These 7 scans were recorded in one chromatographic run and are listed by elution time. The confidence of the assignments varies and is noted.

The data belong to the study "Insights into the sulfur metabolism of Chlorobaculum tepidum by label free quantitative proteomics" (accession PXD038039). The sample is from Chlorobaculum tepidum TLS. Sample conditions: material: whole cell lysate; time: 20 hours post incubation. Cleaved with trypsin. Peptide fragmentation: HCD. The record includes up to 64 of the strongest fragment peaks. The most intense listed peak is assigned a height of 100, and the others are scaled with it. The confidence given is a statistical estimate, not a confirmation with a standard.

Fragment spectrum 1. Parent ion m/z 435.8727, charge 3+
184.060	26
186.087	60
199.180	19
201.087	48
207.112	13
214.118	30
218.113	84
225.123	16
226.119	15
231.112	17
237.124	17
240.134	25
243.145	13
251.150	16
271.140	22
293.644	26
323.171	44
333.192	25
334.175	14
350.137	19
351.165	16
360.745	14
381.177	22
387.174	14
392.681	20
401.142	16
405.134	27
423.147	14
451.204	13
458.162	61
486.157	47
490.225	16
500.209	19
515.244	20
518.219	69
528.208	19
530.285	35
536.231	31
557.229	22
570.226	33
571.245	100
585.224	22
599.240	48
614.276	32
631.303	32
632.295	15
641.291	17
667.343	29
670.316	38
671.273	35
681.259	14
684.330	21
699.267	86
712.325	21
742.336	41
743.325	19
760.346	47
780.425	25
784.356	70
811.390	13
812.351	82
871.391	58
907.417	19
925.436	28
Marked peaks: 201.09 = y2-NH3+ | 214.12 = b3+ | 218.11 = y2+ | 243.15 = a4+ | 271.14 = b4+ | 381.18 = y3+ | 486.16 = internal-GQFE(al) | 671.27 = a7+ | 681.26 = b7-H2O+ | 699.27 = b7+ | 742.34 = y6-H2O+ | 743.33 = y6-NH3+ | 760.35 = y6+ | 784.36 = a8+ | 812.35 = b8+ | 907.42 = y7+ | 925.44 = b9+
Best hit: GGVGQFEILYAQ, carrying an aluminium ion in place of three protons (+23.958 Da) at an undetermined site (strong, 90%)
From protein: Bacteriochlorophyll a protein (fmoA, Q46393)

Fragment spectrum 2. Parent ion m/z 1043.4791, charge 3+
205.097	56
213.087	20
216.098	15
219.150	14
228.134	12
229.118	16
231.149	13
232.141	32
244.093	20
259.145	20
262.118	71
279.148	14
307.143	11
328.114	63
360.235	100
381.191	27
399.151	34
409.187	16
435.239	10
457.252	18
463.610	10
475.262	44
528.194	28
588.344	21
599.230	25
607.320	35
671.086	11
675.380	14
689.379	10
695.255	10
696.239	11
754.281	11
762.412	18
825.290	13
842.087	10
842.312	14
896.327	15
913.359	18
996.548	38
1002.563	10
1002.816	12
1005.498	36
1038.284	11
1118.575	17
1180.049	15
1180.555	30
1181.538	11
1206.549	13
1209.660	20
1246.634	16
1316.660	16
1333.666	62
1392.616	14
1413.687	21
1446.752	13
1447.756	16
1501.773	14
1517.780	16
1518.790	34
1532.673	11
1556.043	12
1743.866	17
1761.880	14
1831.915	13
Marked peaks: 205.10 = b2+ | 213.09 = internal-PD | 216.10 = internal-SQ | 228.13 = internal-LN | 229.12 = internal-VE | 244.09 = internal-NE | 262.12 = b3+ | 328.11 = internal-PDD | 360.24 = y3+ | 381.19 = a4+ | 399.15 = internal-PDDA | 409.19 = b4+ | 457.25 = y4-H2O+ | 475.26 = y4+ | 528.19 = internal-PDDAE | 588.34 = y5+ | 599.23 = internal-PDDAEA | 675.38 = y6+ | 762.41 = y7+ | 1005.50 = y9+ | 1118.58 = y10+ | 1180.05 = y22++ | 1180.56 = y22++ isotope | 1246.63 = y11+ | 1316.66 = y12-NH3+ | 1333.67 = y12+ | 1446.75 = y13+ | 1447.76 = y13+ isotope | 1517.78 = y14+ | 1518.79 = y14+ isotope | 1743.87 = y16-NH3+ | 1831.92 = y17+
Best hit: GFGFVEMPDDAEANEAISQLNESSLN(deam)GRK via the M+2 peak (very weak, 30%) / something else (moderate, 70%)

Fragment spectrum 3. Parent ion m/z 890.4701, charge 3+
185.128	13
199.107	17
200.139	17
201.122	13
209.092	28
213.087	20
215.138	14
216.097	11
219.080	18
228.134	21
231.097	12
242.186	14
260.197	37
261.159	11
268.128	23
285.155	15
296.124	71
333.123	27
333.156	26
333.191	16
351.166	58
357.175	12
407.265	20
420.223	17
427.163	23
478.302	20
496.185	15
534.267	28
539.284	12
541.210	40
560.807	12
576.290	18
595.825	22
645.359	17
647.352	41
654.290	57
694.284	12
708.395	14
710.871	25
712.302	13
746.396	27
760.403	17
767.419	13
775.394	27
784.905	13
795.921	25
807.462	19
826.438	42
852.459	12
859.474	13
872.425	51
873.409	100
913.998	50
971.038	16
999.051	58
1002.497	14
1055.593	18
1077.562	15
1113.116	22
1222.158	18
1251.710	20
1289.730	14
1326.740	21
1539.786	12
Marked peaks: 199.11 = a2+ | 209.09 = b2-H2O+ | 216.10 = internal-GSA | 228.13 = internal-GLG | 242.19 = y2-H2O+ | 260.20 = y2+ | 285.16 = internal-NLG | 296.12 = b3-H2O+ | 333.12 = internal-SMN | 407.27 = y3+ | 427.16 = b4-H2O+ | 478.30 = y4+ | 541.21 = b5-H2O+ | 654.29 = b6-H2O+ | 708.40 = y6+ | 712.30 = b7-NH3+ | 807.46 = y7+ | 914.00 = y17++ | 999.05 = y19++ | 1055.59 = y20++ | 1251.71 = y11+
Best hit: EPSMNLGLGSAFGRPPHLVTEAFLK via the M+1 peak (strong, 90%)
Calculated monoisotopic mass: 2667.3843 Da
Cleavages seen: 9 of 24
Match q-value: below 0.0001
From protein: Sulfur oxidation protein SoxB (soxB, Q8KDM5)

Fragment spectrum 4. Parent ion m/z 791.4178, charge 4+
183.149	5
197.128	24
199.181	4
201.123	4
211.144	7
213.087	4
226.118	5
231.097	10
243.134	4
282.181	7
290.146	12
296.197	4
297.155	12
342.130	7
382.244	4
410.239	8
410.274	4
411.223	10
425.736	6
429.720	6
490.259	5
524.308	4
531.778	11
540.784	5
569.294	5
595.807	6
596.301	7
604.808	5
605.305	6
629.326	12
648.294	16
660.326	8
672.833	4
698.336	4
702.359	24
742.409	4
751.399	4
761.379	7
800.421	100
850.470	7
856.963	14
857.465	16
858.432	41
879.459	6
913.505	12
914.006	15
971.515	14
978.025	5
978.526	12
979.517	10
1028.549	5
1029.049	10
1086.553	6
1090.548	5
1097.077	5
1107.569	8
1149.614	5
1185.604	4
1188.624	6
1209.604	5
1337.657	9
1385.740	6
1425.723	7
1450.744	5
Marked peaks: nothing assigned
Best hit: unassigned

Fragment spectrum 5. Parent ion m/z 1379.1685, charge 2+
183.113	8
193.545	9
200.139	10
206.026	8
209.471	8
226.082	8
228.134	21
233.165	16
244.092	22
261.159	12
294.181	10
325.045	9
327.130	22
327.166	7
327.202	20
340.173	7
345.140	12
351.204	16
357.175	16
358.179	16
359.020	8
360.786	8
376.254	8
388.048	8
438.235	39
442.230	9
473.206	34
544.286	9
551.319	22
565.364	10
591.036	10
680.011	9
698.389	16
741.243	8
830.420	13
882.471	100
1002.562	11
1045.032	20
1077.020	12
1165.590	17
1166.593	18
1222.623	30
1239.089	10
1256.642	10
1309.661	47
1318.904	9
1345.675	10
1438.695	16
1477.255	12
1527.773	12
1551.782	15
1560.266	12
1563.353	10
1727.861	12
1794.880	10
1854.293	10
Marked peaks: 200.14 = internal-LN-CO | 226.08 = internal-NE-H2O | 228.13 = internal-LN | 233.17 = a2+ | 244.09 = internal-NE | 261.16 = b2+ | 294.18 = y2+ | 327.13 = internal-NET-H2O | 345.14 = internal-NET | 351.20 = y3+ | 357.18 = internal-LNE | 358.18 = b3-NH3+ | 438.24 = y4+ | 473.21 = internal-PM(ox)LD | 551.32 = y5+ | 698.39 = y6+ | 882.47 = y8+ | 1222.62 = y11+ | 1309.66 = y12+ | 1438.70 = y13+ | 1551.78 = y14+ | 1794.88 = y16+
Best hit: FLNETPM(ox)LDQLESGPWPSFISGFK via the M+1 peak (strong, 95%)
Calculated monoisotopic mass: 2755.3204 Da
Cleavages seen: 12 of 23
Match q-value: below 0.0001
From protein: Sulfite reductase, dissimilatory-type, alpha subunit (dsrA-1, Q8K5E9)

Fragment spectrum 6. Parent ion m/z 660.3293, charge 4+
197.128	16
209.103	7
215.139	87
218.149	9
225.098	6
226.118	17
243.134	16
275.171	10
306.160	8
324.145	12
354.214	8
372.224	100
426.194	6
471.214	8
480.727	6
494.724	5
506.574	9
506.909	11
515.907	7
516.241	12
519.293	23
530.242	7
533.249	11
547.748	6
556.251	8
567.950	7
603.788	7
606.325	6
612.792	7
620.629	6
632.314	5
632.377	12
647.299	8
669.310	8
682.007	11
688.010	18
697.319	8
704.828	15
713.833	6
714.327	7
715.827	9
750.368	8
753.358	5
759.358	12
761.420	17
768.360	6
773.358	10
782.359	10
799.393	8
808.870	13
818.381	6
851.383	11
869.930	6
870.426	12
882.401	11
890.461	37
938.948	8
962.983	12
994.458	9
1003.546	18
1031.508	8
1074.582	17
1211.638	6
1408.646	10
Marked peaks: 209.10 = internal-AH | 215.14 = a2+ | 218.15 = y2+ | 225.10 = internal-HS | 226.12 = internal-PGA | 243.13 = b2+ | 275.17 = y3+ | 324.15 = internal-WH | 354.21 = y4-H2O+ | 372.22 = y4+ | 471.21 = internal-FWH | 519.29 = y5+ | 556.25 = b9++ | 603.79 = b10-H2O++ | 606.33 = y11++ | 612.79 = b10++ | 632.38 = y6+ | 669.31 = b17+++ | 688.01 = y19+++ | 704.83 = b12-H2O++ | 713.83 = b12++ | 761.42 = y7+ | 773.36 = b13-H2O++ | 782.36 = b13++ | 808.87 = b14-H2O++ | 890.46 = y8+ | 938.95 = b16++ | 962.98 = y18++ | 994.46 = b17-H2O++ | 1003.55 = y9+ | 1031.51 = y19++ | 1074.58 = y10+ | 1211.64 = y11+ | 1408.65 = b12-H2O+
Best hit: EIFWHSSSHLMAHAIEELFPGAK via the M+1 peak (very strong, 99%)
Calculated monoisotopic mass: 2636.2846 Da
Cleavages seen: 15 of 22
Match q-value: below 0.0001
From protein: Threonine--tRNA ligase (thrS, Q8KAN0)

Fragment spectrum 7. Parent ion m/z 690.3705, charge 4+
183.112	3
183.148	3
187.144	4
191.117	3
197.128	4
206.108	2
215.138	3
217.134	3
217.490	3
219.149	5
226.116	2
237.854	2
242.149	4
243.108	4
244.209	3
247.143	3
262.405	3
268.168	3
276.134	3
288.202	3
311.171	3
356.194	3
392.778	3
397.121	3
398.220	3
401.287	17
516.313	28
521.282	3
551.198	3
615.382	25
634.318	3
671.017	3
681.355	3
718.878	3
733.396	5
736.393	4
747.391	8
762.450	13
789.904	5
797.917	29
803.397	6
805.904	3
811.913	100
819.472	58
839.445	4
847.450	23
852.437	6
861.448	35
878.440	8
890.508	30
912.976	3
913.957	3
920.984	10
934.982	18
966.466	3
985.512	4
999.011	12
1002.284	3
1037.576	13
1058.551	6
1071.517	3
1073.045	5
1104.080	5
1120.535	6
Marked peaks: 242.15 = b3+ | 243.11 = internal-GAN | 268.17 = internal-PIG | 276.13 = internal-FAG | 288.20 = y2+ | 311.17 = internal-NPV | 356.19 = b4+ | 401.29 = y3+ | 516.31 = y4+ | 615.38 = y5+ | 762.45 = b8+ | 819.47 = y7+ | 878.44 = y16++ | 890.51 = b9+ | 934.98 = y17++ | 999.01 = y18++ | 1037.58 = y9+ | 1104.08 = y20++
Best hit: LGANPVPIQIPIGQGEVFAGFVDLIR + a calcium ion in place of two protons (+37.947 Da) (site open) (weak, 40%) / something else (weak, 60%)